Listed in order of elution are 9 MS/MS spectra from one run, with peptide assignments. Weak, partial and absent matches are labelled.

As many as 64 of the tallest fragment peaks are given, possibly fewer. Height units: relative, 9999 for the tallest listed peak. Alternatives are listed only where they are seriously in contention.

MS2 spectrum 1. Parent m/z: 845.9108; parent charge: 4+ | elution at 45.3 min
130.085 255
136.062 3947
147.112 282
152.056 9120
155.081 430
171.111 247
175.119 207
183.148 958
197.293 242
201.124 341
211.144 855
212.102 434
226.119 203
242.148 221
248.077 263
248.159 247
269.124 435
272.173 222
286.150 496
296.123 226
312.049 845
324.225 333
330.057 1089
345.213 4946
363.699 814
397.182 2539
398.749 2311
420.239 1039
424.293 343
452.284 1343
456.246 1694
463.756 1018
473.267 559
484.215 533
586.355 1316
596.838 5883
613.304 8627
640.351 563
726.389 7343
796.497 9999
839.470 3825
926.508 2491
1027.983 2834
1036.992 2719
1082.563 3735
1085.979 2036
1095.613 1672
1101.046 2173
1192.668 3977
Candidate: RGAAAADLLSSS(+79.97)PESQHGGTQSPGGGQPLLQPTK
Probability: 0.65
Not ruled out: RGAAAADLLSS(+79.97)SPESQHGGTQSPGGGQPLLQPTK [0.15]
The site of the modification is ambiguous.
Fragment matches (best match): [(147.112, "y1"), (248.159, "y2"), (345.213, "y3"), (473.267, "y4"), (586.355, "y5"), (796.497, "y7"), (398.749, "y7(2+)"), (1095.613, "y11"), (1192.668, "y12"), (596.838, "y12(2+)"), (640.351, "y13(2+)"), (1101.046, "y22(2+)"), (613.304, "b7"), (726.389, "b8"), (363.699, "b8(2+)"), (839.470, "b9"), (420.239, "b9(2+)"), (926.508, "b10"), (463.756, "b10(2+)"), (130.085, "y1-17"), (456.246, "y4-17"), (1082.563, "b12-98"), (1085.979, "b22-18(2+)"), (155.081, "internal PG"), (183.148, "internal PL-28"), (201.124, "internal LS"), (211.144, "internal PL"), (212.102, "internal PGG"), (226.119, "internal QP"), (242.148, "internal LQ"), (269.124, "internal PGGG"), (324.225, "internal PLL"), (397.182, "internal PGGGQ"), (452.284, "internal QPLL")]

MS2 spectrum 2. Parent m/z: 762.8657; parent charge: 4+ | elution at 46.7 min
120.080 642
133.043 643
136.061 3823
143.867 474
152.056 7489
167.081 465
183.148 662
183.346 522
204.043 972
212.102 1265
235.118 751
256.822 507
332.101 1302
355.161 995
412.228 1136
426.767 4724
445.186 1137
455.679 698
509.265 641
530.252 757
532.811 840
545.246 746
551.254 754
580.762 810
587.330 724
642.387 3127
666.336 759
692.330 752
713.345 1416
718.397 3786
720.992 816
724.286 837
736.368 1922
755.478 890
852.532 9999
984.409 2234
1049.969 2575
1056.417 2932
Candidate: S(+79.97)RSVMTGEQMAAFHPSSTPNPLERPIK
Probability: 0.55
Not ruled out: SRS(+79.97)VMTGEQMAAFHPSSTPNPLERPIK [0.30]
The site of the modification is ambiguous.
Fragment matches (best match): [(642.387, "y5"), (755.478, "y6"), (852.532, "y7"), (426.767, "y7(2+)"), (718.397, "y13(2+)"), (1056.417, "b9"), (412.228, "b4-98"), (724.286, "b6-18"), (455.679, "b8-18(2+)"), (545.246, "b10-98(2+)"), (580.762, "b11-98(2+)"), (984.409, "b18-18(2+)"), (1049.969, "b20-98(2+)"), (212.102, "internal PN"), (235.118, "internal HP"), (120.080, "imm. F")]

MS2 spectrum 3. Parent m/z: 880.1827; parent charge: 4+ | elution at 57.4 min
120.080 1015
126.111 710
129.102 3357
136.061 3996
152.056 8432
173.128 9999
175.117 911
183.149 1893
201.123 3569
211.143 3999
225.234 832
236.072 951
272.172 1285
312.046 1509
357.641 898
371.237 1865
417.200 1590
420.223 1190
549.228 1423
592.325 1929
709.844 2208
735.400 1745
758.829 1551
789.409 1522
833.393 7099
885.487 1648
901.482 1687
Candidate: TVPLFPHPPVPSLSTSESKPPPQPS(+79.97)PPTS(+79.97)PVR
Probability: 0.50
Not ruled out: TVPLFPHPPVPSLSTSESKPPPQPS(+79.97)PPT(+79.97)SPVR [0.05]
The site of the modification is ambiguous.
Fragment matches (best match): [(175.117, "y1"), (371.237, "y3"), (833.393, "y7"), (417.200, "y7(2+)"), (549.228, "y9(2+)"), (758.829, "y13(2+)"), (201.123, "b2"), (735.400, "b14(2+)"), (709.844, "y13-98(2+)"), (173.128, "a2"), (183.149, "internal PL-28"), (211.143, "internal PL"), (420.223, "internal PPPQ"), (592.325, "internal PLFPH"), (120.080, "imm. F")]

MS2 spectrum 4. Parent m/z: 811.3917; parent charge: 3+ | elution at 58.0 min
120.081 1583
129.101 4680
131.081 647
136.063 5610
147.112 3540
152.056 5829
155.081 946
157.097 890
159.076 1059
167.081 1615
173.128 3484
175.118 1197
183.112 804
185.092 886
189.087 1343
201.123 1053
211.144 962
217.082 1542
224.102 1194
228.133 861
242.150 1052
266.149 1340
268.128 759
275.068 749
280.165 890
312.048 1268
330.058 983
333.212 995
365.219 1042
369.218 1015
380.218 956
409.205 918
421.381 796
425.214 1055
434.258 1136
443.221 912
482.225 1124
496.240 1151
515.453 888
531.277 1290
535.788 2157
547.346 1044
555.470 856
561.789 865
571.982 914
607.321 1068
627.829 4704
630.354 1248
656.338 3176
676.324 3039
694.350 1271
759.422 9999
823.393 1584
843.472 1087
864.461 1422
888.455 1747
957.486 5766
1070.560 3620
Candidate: TDPPAVNGASLGPSIS(+79.97)EPDLTSVK
Probability: 0.98
Mods: phosphorylation on S16
Stretches of unproven order: T1-D2, P3-A5, V6-A9, S10-S16, P18-D19, S22-V23
Fragment matches: [(147.112, "y1"), (333.212, "y3"), (434.258, "y4"), (547.346, "y5"), (759.422, "y7"), (380.218, "y7(2+)"), (888.455, "y8"), (217.082, "b2"), (482.225, "b5"), (823.393, "b9"), (129.101, "y1-18"), (957.486, "y9-98"), (1070.560, "y10-98"), (535.788, "y10-98(2+)"), (627.829, "y12-98(2+)"), (656.338, "y13-98(2+)"), (189.087, "a2"), (131.081, "internal AS-28"), (155.081, "internal GP"), (157.097, "internal PS-28"), (159.076, "internal AS"), (167.081, "internal PS-18"), (173.128, "internal SL-28"), (183.112, "internal SL-18"), (185.092, "internal PS"), (201.123, "internal SL"), (266.149, "internal PPA"), (365.219, "internal PPAV")]

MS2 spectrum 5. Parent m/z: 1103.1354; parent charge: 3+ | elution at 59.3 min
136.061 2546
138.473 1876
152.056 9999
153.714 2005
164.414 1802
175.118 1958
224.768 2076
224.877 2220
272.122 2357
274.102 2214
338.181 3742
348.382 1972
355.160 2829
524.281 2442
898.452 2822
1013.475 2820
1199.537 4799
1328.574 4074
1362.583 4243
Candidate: VGDTITVAAWNHSAS(+79.97)MEEEGEDC(+57.02)TLSVYR
Probability: 0.40
Not ruled out: VGDTITVAAWNHS(+79.97)ASMEEEGEDC(+57.02)TLSVYR [0.40]; VGDTIT(+79.97)VAAWNHSASMEEEGEDC(+57.02)TLSVYR [0.10]
The site of the modification is ambiguous.
Fragment matches (best match): [(175.118, "y1"), (338.181, "y2"), (524.281, "y4"), (898.452, "y7"), (1013.475, "y8"), (1199.537, "y10"), (1328.574, "y11"), (272.122, "b3"), (1362.583, "y24-98(2+)"), (355.160, "b4-18"), (274.102, "internal GDT")]

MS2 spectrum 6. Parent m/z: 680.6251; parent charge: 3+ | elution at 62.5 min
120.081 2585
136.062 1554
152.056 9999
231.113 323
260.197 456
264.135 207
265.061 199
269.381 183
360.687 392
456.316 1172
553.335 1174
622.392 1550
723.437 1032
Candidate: ANSTSDS(+79.97)VFTETPS(+79.97)PVLK
Probability: 0.15
Not ruled out: ANSTS(+79.97)DSVFTETPS(+79.97)PVLK [0.15]; ANS(+79.97)TSDSVFTETPS(+79.97)PVLK [0.15]; ANST(+79.97)SDSVFTETPS(+79.97)PVLK [0.05]
The site of the modification is ambiguous.
Fragment matches (best match): [(260.197, "y2"), (456.316, "y4"), (360.687, "y6(2+)"), (622.392, "y6-98"), (723.437, "y7-98"), (120.081, "imm. F")]

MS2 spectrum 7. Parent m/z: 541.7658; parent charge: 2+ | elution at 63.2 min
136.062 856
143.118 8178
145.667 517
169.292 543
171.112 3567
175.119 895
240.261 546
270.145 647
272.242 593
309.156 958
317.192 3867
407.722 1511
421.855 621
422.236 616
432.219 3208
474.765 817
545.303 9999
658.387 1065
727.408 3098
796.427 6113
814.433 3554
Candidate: GLSS(+79.97)ILDAAR
Probability: 0.95
Mods: phosphorylation on S4
Stretches of unproven order: G1-L2, S3-S4
Fragment matches: [(175.119, "y1"), (317.192, "y3"), (432.219, "y4"), (545.303, "y5"), (658.387, "y6"), (171.112, "b2"), (727.408, "y7-98"), (814.433, "y8-98"), (407.722, "y8-98(2+)"), (143.118, "a2")]

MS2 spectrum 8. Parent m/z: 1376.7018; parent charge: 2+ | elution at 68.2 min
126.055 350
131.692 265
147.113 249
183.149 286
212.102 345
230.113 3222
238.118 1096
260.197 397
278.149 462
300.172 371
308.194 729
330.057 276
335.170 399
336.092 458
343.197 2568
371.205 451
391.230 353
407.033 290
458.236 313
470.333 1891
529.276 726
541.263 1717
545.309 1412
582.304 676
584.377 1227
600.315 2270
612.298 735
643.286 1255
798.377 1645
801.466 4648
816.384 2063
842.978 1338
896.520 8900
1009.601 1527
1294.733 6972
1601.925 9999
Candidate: TQLWASEPGT(+79.97)PPLPTSLPSQNPILK
Probability: 0.90
Not ruled out: TQLWAS(+79.97)EPGTPPLPTSLPSQNPILK [0.10]
The site of the modification is ambiguous.
Mods: phosphorylation on T10
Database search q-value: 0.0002
Stretches of unproven order: T1-Q2, S6-E7, P8-T10, P11-L13, P14-S16, P18-Q20, P22-I23
Fragment matches (best match): [(147.113, "y1"), (260.197, "y2"), (470.333, "y4"), (584.377, "y5"), (896.520, "y8"), (1009.601, "y9"), (1294.733, "y12"), (1601.925, "y15"), (801.466, "y15(2+)"), (230.113, "b2"), (343.197, "b3"), (529.276, "b4"), (600.315, "b5"), (816.384, "b7"), (842.978, "y16-98(2+)"), (212.102, "b2-18"), (582.304, "b5-18"), (798.377, "b7-18"), (300.172, "internal LW"), (308.194, "internal PPL"), (371.205, "internal LWA"), (458.236, "internal LWAS"), (643.286, "internal PGT(+79.97)PPL")]

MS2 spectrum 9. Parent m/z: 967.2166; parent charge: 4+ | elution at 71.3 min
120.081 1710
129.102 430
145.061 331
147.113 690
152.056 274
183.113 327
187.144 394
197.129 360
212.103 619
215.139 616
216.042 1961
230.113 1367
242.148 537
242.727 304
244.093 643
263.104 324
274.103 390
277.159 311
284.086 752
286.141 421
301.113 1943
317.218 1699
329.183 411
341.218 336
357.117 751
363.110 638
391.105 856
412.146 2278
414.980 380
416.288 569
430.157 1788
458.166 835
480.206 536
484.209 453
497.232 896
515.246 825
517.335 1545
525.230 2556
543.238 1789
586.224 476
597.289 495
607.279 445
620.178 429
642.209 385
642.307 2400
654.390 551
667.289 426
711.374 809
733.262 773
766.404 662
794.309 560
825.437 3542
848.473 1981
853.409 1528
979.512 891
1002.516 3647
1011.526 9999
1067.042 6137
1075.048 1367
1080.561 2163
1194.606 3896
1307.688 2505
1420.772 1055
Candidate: EGDQIVGATIY(+79.97)FDNLQSGEVTQLLNTMGHHTVGLK
Probability: 0.35
Not ruled out: EGDQIVGAT(+79.97)IYFDNLQSGEVTQLLNTMGHHTVGLK [0.30]; EGDQIVGATIYFDNLQS(+79.97)GEVTQLLNTMGHHTVGLK [0.25]
The site of the modification is ambiguous.
Fragment matches (best match): [(147.113, "y1"), (317.218, "y3"), (416.288, "y4"), (517.335, "y5"), (654.390, "y6"), (848.473, "y8"), (979.512, "y9"), (1080.561, "y10"), (1194.606, "y11"), (1307.688, "y12"), (1420.772, "y13"), (825.437, "y15(2+)"), (1011.526, "y19(2+)"), (430.157, "b4"), (543.238, "b5"), (642.307, "b6"), (129.102, "y1-18"), (766.404, "y14-17(2+)"), (1002.516, "y19-18(2+)"), (1067.042, "y20-17(2+)"), (284.086, "b3-18"), (412.146, "b4-18"), (525.230, "b5-18"), (853.409, "b9-18"), (274.103, "a3"), (515.246, "a5"), (145.061, "internal SG"), (187.144, "internal TI-28"), (197.129, "internal TI-18"), (212.103, "internal TQ-18"), (215.139, "internal TI"), (230.113, "internal TQ"), (242.148, "internal QI"), (244.093, "internal DQ"), (263.104, "internal FD"), (286.141, "internal GEV"), (301.113, "internal GDQ"), (329.183, "internal LQS"), (341.218, "internal QIV"), (363.110, "internal Y(+79.97)F-28"), (391.105, "internal Y(+79.97)F"), (458.166, "internal TIY(+79.97)"), (620.178, "internal Y(+79.97)FDN"), (120.081, "imm. F"), (216.042, "imm. Y(ph)")]

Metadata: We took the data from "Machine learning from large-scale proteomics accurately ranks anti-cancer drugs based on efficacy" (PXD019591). Material from Homo sapiens was analysed. Conditions of this sample: material: cancer cell line. Enzyme used for proteolysis: trypsin. Instrument | Q Exactive Plus.